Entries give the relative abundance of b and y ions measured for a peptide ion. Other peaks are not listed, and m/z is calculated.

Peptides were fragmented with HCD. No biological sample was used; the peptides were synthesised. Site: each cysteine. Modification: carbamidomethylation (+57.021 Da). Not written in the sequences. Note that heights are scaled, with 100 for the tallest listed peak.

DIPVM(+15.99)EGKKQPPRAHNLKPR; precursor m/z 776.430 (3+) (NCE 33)
[
(175.119, 18) (y(1));
(229.118, 17) (b(2));
(272.172, 12) (y(2));
(326.171, 17) (b(3));
(513.351, 3) (y(4));
(544.825, 5) (y(9)(2+));
(593.352, 64) (y(10)(2+));
(657.381, 37) (y(11)(2+));
(721.429, 54) (y(12)(2+));
(785.476, 18) (y(13)(2+));
(813.987, 100) (y(14)(2+));
(835.490, 7) (y(7));
(878.508, 92) (y(15)(2+));
(952.026, 44) (y(16)(2+));
(1001.560, 17) (y(17)(2+));
(1050.086, 35) (y(18)(2+))
]

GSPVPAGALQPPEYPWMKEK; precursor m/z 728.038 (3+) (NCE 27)
[
(147.113, 7) (y(1));
(242.114, 11) (b(3));
(276.155, 3) (y(2));
(341.182, 17) (b(4));
(409.715, 3) (y(6)(2+));
(491.247, 2) (y(7)(2+));
(509.272, 2) (b(6));
(652.821, 21) (y(10)(2+));
(773.392, 2) (y(12)(2+));
(818.423, 8) (y(6));
(837.421, 7) (y(14)(2+));
(872.940, 3) (y(15)(2+));
(878.473, 2) (b(10));
(921.466, 100) (y(16)(2+));
(971.001, 4) (y(17)(2+));
(981.486, 3) (y(7));
(1019.527, 5) (y(18)(2+));
(1207.582, 4) (y(9));
(1304.634, 38) (y(10));
(1432.693, 2) (y(11))
]

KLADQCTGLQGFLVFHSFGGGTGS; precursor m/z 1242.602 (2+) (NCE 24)
[
(428.250, 100) (b(4));
(582.252, 23) (y(7));
(669.284, 26) (y(8));
(806.343, 51) (y(9));
(951.980, 29) (b(17)(2+));
(953.411, 73) (y(10));
(1025.514, 25) (b(18)(2+));
(1052.480, 18) (y(11));
(1082.536, 19) (b(20)(2+));
(1115.551, 29) (b(10));
(1122.013, 19) (y(22)(2+));
(1161.570, 36) (b(22)(2+));
(1165.564, 20) (y(12));
(1178.555, 24) (y(23)(2+));
(1190.081, 47) (b(23)(2+));
(1369.654, 23) (y(14));
(1531.794, 50) (b(14));
(1678.862, 24) (b(15))
]

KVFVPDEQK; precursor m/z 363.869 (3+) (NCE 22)
[
(147.113, 9) (y(1));
(228.171, 3) (b(2));
(275.171, 10) (y(2));
(308.650, 100) (y(5)(2+));
(375.239, 57) (b(3));
(404.214, 10) (y(3));
(474.307, 43) (b(4));
(481.253, 32) (y(8)(2+));
(519.241, 42) (y(4));
(616.294, 78) (y(5));
(715.362, 6) (y(6))
]

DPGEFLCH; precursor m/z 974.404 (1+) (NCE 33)
[
(156.077, 79) (y(1));
(213.087, 11) (b(2));
(270.108, 13) (b(3));
(316.107, 100) (y(2));
(399.151, 47) (b(4));
(429.191, 32) (y(3));
(546.219, 51) (b(5));
(576.260, 28) (y(4));
(659.304, 40) (b(6));
(705.302, 5) (y(5));
(762.324, 18) (y(6));
(819.334, 16) (b(7));
(859.377, 70) (y(7))
]

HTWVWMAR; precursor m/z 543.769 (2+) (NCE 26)
[
(175.119, 7) (y(1));
(239.114, 69) (b(2));
(246.156, 2) (y(2));
(377.197, 4) (y(3));
(425.193, 5) (b(3));
(475.239, 1) (y(7)(2+));
(524.262, 6) (b(4));
(563.276, 20) (y(4));
(662.344, 26) (y(5));
(710.341, 1) (b(5));
(841.381, 2) (b(6));
(848.424, 100) (y(6));
(912.419, 2) (b(7));
(949.471, 63) (y(7))
]

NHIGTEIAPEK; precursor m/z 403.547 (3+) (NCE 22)
[
(147.113, 9) (y(1));
(187.108, 7) (y(3)(2+));
(222.626, 12) (y(4)(2+));
(252.109, 10) (b(2));
(262.135, 1) (b(5)(2+));
(276.155, 7) (y(2));
(279.168, 11) (y(5)(2+));
(326.656, 5) (b(6)(2+));
(365.193, 14) (b(3));
(373.208, 100) (y(3));
(383.198, 6) (b(7)(2+));
(418.717, 1) (b(8)(2+));
(422.215, 8) (b(4));
(444.245, 81) (y(4));
(523.262, 19) (b(5));
(547.796, 5) (y(10)(2+));
(557.329, 40) (y(5));
(652.305, 77) (b(6));
(686.372, 5) (y(6));
(765.389, 23) (b(7));
(836.426, 1) (b(8))
]

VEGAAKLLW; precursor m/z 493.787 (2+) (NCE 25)
[
(205.097, 26) (y(1));
(229.118, 71) (b(2));
(286.140, 8) (b(3));
(318.181, 5) (y(2));
(335.200, 1) (b(7)(2+));
(351.221, 1) (y(6)(2+));
(357.177, 3) (b(4));
(379.732, 1) (y(7)(2+));
(391.742, 1) (b(8)(2+));
(428.214, 1) (b(5));
(431.265, 1) (y(3));
(444.253, 3) (y(8)(2+));
(556.309, 2) (b(6));
(559.360, 5) (y(4));
(630.397, 12) (y(5));
(669.393, 7) (b(7));
(701.434, 4) (y(6));
(758.456, 100) (y(7));
(782.477, 21) (b(8));
(887.499, 20) (y(8))
]

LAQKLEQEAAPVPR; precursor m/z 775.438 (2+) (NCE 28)
[
(175.119, 6) (y(1));
(185.128, 17) (b(2));
(272.172, 37) (y(2));
(313.187, 20) (b(3));
(441.282, 6) (b(4));
(468.293, 43) (y(4));
(539.330, 31) (y(5));
(554.366, 31) (b(5));
(610.367, 35) (y(6));
(619.349, 39) (y(11)(2+));
(683.378, 40) (y(12)(2+));
(718.896, 19) (y(13)(2+));
(739.410, 26) (y(7));
(811.467, 10) (b(7));
(867.468, 42) (y(8));
(996.511, 81) (y(9));
(1011.547, 5) (b(9));
(1082.584, 21) (b(10));
(1109.595, 100) (y(10));
(1237.690, 29) (y(11));
(1278.705, 10) (b(12))
]

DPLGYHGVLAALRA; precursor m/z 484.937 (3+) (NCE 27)
[
(213.087, 26) (b(2));
(251.161, 2) (y(5)(2+));
(307.703, 5) (y(6)(2+));
(326.171, 10) (b(3));
(359.240, 8) (y(3));
(370.672, 9) (b(7)(2+));
(383.193, 2) (b(4));
(420.206, 9) (b(8)(2+));
(430.277, 29) (y(4));
(454.277, 30) (y(9)(2+));
(476.748, 5) (b(9)(2+));
(501.314, 51) (y(5));
(512.267, 2) (b(10)(2+));
(535.809, 7) (y(10)(2+));
(564.320, 100) (y(11)(2+));
(614.398, 38) (y(6));
(620.862, 82) (y(12)(2+));
(669.388, 9) (y(13)(2+));
(713.467, 7) (y(7));
(740.336, 5) (b(7));
(770.488, 24) (y(8));
(839.405, 10) (b(8));
(907.547, 2) (y(9));
(952.489, 2) (b(9))
]